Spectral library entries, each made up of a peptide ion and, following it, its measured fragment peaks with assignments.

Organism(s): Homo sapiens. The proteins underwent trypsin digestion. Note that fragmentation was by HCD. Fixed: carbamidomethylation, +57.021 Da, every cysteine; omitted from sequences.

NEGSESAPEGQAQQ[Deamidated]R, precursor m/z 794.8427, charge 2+
158.092|3 "y(1)-17"
169.060|2
171.076|3
175.119|14 "y(1)"
181.061|4
185.055|3
199.071|9 "int(SE-18)"
200.103|3 "int(QA)"
216.098|11 "a(2)"
217.082|4 "int(SE)"
226.082|8 "b(2)-18"
227.066|5 "b(2)-17"
227.102|5 "int(PE)"
238.083|4
240.098|2
244.093|22 "b(2)"
256.093|6
266.077|4
270.108|2
284.087|6 "b(3)-17"
284.123|4 "int(PEG)"
299.171|4
301.114|5 "b(3)"
301.149|3
304.162|3 "y(2)"
311.134|2
325.115|4
343.124|3
353.108|3
367.122|4
370.136|3 "b(4)-18"
374.213|3
388.146|3 "b(4)"
412.182|4 "int(PEGQ)"
414.160|2
415.194|2 "y(3)-17"
424.146|3
432.221|3 "y(3)"
457.719|3 "y(8)^2+"
482.151|3
483.221|3 "int(PEGQA)"
499.178|3 "b(5)-18"
503.256|9 "y(4)"
622.209|2
631.317|5 "y(5)"
640.219|3
658.235|3 "b(7)-17"
688.337|24 "y(6)"
817.381|5 "y(7)"
847.387|4
896.418|3 "y(8)-18"
897.411|9 "y(8)-17"
914.432|100 "y(8)"
985.469|19 "y(9)"
1072.502|28 "y(10)"
1089.491|4
1090.479|9
1201.538|9 "y(11)"
1218.541|5
1219.559|4
1288.583|5 "y(12)"
1289.575|10
1290.559|5
1345.594|13 "y(13)"
Certainty: near certain

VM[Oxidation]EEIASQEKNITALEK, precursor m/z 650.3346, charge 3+
101.071|30 "Imm-Q"
102.055|21 "Imm-E"
110.071|21
120.081|15
129.066|10
129.102|69 "y(1)-18"
130.086|18 "y(1)-17"
136.076|53
143.118|11
147.113|37 "y(1)"
155.118|10
157.133|11
159.091|31
166.086|100
175.119|22
183.113|24 "b(2)-64"
185.128|7
199.179|9
200.102|10
215.138|9
219.113|17 "a(2)"
226.119|8
230.081|70
240.097|16
240.134|9
241.081|9
243.133|9
247.110|39 "b(2)"
258.106|25
258.142|19 "y(2)-18"
259.093|14
267.115|10
276.155|16 "y(2)"
277.085|10
299.170|11
311.105|15
338.181|9
354.165|10
389.240|9 "y(3)"
406.126|9 "int(M[Oxidation]EE)"
429.231|15
561.326|13 "y(5)"
585.314|11
595.980|11
600.327|8
628.999|21 "precursor-64^3+"
630.843|13 "y(11)^2+"
666.362|21 "y(12)^2+"
722.903|16 "y(13)^2+"
742.338|9
787.427|16 "y(14)^2+"
788.447|16 "y(7)"
842.944|12 "y(15)-18^2+"
851.944|43 "y(15)^2+"
857.452|36
893.472|7
916.381|11
916.546|7 "y(8)"
917.378|12
925.469|13 "y(16)^2+"
987.419|30
988.422|37
1043.540|9
1260.683|8 "y(11)"
Certainty: near certain

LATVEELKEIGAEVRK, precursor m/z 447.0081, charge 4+
100.076|8
101.071|11
102.055|10 "Imm-E"
110.071|15
120.081|12
129.102|53 "y(1)-18"
130.086|5 "y(1)-17"
136.075|8
145.097|14 "int(AT-28)"
147.112|9 "y(1)"
155.117|5
157.133|54 "a(2)"
167.054|7
173.092|13 "int(AT)"
173.128|100 "int(TV-28)"
175.118|10
183.113|8 "int(TV-18)"
185.128|27 "b(2)"
201.123|26 "int(TV)"
215.138|6
229.117|8 "int(VE)"
231.097|4 "int(EE-28)"
242.185|9 "int(LK)"
251.150|10
254.149|6
259.093|11 "int(EE)"
274.186|6
301.683|5 "y(5)^2+"
330.194|7 "y(6)^2+"
358.158|7 "int(VEE)"
359.025|10
361.026|45
362.181|9
371.229|6 "int(ELK)"
380.190|7
389.250|10
402.282|21 "y(3)"
431.084|5
461.591|9
493.275|7
500.277|6
506.303|5 "y(9)-18^2+"
513.241|8
515.304|13 "y(9)^2+"
518.293|10
531.318|9 "y(4)"
551.972|6
571.845|16 "y(10)^2+"
602.362|10 "y(5)"
611.302|8
627.360|6 "y(11)-18^2+"
627.856|10 "b(12)^2+"
629.313|6
636.367|9 "y(11)^2+"
636.854|13
659.382|49 "y(6)"
691.885|26 "y(12)-18^2+"
700.888|54 "y(12)^2+"
750.424|20 "y(13)^2+"
772.466|25 "y(7)"
805.943|4
901.508|27 "y(8)"
1029.614|8 "y(9)"
1030.593|3
Certainty: near certain